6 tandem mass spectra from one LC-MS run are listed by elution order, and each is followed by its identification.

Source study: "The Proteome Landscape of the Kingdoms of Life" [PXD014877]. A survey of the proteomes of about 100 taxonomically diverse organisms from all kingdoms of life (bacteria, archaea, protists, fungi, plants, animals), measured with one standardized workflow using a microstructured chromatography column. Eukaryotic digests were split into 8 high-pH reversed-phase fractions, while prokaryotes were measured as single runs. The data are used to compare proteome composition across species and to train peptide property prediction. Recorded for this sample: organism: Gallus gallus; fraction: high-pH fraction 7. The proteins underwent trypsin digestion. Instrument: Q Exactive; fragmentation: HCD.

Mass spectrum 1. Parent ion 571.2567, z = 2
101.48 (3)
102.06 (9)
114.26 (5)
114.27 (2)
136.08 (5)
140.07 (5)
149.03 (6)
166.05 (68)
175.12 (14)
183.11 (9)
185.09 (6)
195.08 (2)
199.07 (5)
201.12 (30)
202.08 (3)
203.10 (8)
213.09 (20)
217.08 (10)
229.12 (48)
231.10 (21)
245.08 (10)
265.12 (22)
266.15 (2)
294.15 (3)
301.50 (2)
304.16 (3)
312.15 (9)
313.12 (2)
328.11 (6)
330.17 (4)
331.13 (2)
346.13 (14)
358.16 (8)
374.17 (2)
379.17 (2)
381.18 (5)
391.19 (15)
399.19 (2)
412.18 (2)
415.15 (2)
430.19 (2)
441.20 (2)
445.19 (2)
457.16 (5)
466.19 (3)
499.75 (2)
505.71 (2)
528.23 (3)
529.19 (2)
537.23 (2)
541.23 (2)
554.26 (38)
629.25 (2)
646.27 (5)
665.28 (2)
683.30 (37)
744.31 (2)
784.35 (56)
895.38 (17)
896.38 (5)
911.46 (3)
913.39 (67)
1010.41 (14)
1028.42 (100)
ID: IDETEYSER
ID confidence: near certain
Share of listed intensity explained: 74%; Backbone bonds with an ion: 8 of 8; Residues whose order the peaks leave open: none
Assigned peaks:
  175.12 y(1)
  304.16 y(2)
  391.19 y(3)
  554.26 y(4)
  683.30 y(5)
  784.35 y(6)
  913.39 y(7)
  1028.42 y(8)
  229.12 b(2)
  358.16 b(3)
  374.17 y(3)-17
  537.23 y(4)-17
  665.28 y(5)-18
  895.38 y(7)-18
  1010.41 y(8)-18
  505.71 y(8)-18^2+
  441.20 b(4)-18
  201.12 a(2)
  330.17 a(3)
  199.07 int SE-18
  203.10 int ET-28
  213.09 int ET-18
  217.08 int SE
  231.10 int ET
  245.08 int DE
  328.11 int DET-18
  346.13 int DET
  102.06 immonium E
  136.08 immonium Y

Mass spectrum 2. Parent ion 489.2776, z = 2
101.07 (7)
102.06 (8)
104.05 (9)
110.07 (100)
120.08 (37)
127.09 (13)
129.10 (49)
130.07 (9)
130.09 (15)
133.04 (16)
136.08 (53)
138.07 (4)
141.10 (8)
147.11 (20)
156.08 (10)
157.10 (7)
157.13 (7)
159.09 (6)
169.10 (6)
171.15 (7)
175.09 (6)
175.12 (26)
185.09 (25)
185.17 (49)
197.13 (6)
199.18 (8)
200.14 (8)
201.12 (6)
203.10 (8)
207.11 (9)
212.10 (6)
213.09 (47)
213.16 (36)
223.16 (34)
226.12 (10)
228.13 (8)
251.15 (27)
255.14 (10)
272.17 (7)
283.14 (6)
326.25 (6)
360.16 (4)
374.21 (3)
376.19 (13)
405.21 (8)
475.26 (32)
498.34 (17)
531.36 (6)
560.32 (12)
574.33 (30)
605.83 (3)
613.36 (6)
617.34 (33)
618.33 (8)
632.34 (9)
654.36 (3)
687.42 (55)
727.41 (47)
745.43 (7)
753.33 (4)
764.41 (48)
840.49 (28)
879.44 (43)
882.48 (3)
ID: HLNDILPR
ID confidence: near certain
Share of listed intensity explained: 26%; Backbone bonds with an ion: 6 of 7; Residues whose order the peaks leave open: none
Assigned peaks:
  175.12 y(1)
  272.17 y(2)
  498.34 y(4)
  613.36 y(5)
  727.41 y(6)
  840.49 y(7)
  251.15 b(2)
  255.14 y(2)-17
  223.16 a(2)
  110.07 immonium H

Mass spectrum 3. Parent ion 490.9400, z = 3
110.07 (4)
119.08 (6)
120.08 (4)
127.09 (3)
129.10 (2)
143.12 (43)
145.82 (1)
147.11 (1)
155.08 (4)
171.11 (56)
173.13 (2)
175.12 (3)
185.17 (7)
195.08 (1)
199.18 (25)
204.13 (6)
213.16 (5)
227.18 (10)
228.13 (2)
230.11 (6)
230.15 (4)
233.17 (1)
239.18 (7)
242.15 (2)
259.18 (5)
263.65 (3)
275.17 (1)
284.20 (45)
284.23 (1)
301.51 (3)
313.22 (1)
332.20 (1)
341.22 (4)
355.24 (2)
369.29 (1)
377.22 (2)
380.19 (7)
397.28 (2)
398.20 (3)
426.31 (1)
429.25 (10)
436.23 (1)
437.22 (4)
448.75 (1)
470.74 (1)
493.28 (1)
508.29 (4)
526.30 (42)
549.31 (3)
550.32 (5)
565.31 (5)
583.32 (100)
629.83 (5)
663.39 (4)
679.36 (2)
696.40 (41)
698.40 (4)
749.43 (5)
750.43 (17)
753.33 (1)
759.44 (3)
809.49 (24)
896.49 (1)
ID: IVAQYHELVATAR
ID confidence: very likely
Share of listed intensity explained: 13%; Backbone bonds with an ion: 6 of 12; Residues whose order the peaks leave open: Q4-Y5, E7-A12
Assigned peaks:
  175.12 y(1)
  759.44 y(7)
  896.49 y(8)
  448.75 y(8)^2+
  629.83 y(11)^2+
  679.36 y(12)^2+
  213.16 b(2)
  284.20 b(3)
  185.17 a(2)
  110.07 immonium H

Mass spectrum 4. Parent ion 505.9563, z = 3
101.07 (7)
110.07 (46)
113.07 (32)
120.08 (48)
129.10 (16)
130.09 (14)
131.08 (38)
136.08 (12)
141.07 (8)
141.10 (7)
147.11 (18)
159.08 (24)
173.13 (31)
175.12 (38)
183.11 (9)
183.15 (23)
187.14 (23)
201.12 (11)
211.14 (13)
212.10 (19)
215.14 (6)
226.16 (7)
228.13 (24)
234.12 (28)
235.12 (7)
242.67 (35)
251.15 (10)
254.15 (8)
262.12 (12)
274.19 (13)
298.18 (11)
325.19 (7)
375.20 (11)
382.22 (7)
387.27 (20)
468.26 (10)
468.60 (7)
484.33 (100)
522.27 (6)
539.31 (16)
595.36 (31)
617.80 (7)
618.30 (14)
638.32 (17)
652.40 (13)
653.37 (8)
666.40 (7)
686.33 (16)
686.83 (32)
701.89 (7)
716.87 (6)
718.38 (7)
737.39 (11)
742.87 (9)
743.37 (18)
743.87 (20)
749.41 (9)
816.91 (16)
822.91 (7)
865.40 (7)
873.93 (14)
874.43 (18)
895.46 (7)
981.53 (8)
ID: IPPNITDVAPHLTK
ID confidence: very likely
Share of listed intensity explained: 21%; Backbone bonds with an ion: 6 of 13; Residues whose order the peaks leave open: P3-I5, T6-V8, P10-T13
Assigned peaks:
  147.11 y(1)
  595.36 y(5)
  298.18 y(5)^2+
  666.40 y(6)
  981.53 y(9)
  653.37 y(12)^2+
  701.89 y(13)^2+
  211.14 b(2)
  129.10 y(1)-18
  130.09 y(1)-17
  325.19 y(6)-17^2+
  539.31 y(10)-17^2+
  183.15 a(2)
  110.07 immonium H

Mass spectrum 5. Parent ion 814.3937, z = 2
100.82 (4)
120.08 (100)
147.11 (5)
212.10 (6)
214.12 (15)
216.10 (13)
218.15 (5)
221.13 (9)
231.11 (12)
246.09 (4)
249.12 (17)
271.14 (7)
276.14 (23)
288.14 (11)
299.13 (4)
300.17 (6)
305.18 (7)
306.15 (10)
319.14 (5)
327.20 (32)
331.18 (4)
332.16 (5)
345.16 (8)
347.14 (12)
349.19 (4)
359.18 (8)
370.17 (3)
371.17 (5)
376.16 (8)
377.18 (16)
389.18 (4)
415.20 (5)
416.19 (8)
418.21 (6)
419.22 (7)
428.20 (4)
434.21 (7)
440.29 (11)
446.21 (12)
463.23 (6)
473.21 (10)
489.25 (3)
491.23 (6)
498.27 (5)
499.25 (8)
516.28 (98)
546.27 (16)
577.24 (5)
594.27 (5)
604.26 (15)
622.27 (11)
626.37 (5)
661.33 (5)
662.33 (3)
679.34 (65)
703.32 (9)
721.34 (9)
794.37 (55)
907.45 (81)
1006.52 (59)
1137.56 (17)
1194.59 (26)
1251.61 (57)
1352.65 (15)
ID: AGFTGGMVIDYPNSAK
ID confidence: near certain
Share of listed intensity explained: 83%; Backbone bonds with an ion: 13 of 15; Residues whose order the peaks leave open: A1-F3
Assigned peaks:
  147.11 y(1)
  218.15 y(2)
  305.18 y(3)
  419.22 y(4)
  516.28 y(5)
  679.34 y(6)
  794.37 y(7)
  907.45 y(8)
  1006.52 y(9)
  1137.56 y(10)
  1194.59 y(11)
  1251.61 y(12)
  1352.65 y(13)
  276.14 b(3)
  377.18 b(4)
  434.21 b(5)
  491.23 b(6)
  622.27 b(7)
  721.34 b(8)
  498.27 y(5)-18
  499.25 y(5)-17
  661.33 y(6)-18
  359.18 b(4)-18
  416.19 b(5)-18
  473.21 b(6)-18
  604.26 b(7)-18
  703.32 b(8)-18
  463.23 a(6)
  594.27 a(7)
  212.10 int PN
  216.10 int TGG
  221.13 int FT-28
  231.11 int FT-18
  246.09 int GGM
  249.12 int FT
  288.14 int GFT-18
  299.13 int PNS
  306.15 int GFT
  345.16 int GGMV
  347.14 int TGGM
  370.17 int PNSA
  120.08 immonium F

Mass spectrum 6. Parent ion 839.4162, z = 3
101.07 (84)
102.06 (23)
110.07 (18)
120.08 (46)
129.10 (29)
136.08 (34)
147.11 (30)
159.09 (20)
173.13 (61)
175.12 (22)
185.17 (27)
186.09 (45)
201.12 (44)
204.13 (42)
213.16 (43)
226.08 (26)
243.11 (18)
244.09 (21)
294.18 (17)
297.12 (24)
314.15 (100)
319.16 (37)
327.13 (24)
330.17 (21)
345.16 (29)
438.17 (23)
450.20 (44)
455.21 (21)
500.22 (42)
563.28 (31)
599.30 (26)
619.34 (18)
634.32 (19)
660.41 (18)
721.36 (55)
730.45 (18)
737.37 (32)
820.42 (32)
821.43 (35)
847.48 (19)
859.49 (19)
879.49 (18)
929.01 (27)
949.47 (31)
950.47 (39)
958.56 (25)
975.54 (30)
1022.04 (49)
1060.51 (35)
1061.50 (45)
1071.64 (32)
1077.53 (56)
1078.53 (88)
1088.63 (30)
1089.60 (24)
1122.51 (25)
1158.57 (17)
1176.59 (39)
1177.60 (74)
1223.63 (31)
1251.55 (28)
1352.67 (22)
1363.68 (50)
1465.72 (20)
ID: ENTEGEYSGIEHVIVEGVVQSIK
ID confidence: very likely
Share of listed intensity explained: 22%; Backbone bonds with an ion: 9 of 22; Residues whose order the peaks leave open: E1-N2, T3-E4, G5-E6, S8-V13, G17-I22
Assigned peaks:
  147.11 y(1)
  730.45 y(7)
  859.49 y(8)
  958.56 y(9)
  1071.64 y(10)
  847.48 y(16)^2+
  929.01 y(17)^2+
  1022.04 y(19)^2+
  244.09 b(2)
  129.10 y(1)-18
  226.08 b(2)-18
  327.13 b(3)-18
  102.06 a(1)
  101.07 immonium Q
  110.07 immonium H
  136.08 immonium Y
Apparently also in the isolation window: ANQWVQEVSALMDGK (2+), giving b(2) 186.09, y(2) 204.13, b(3) 314.15, y(3) 319.16, y(4) 450.20, y(5) 563.28, b(5) 599.30, y(6) 634.32, y(7) 721.36, y(8) 820.42, y(9) 949.47, y(10) 1077.53, y(11) 1176.59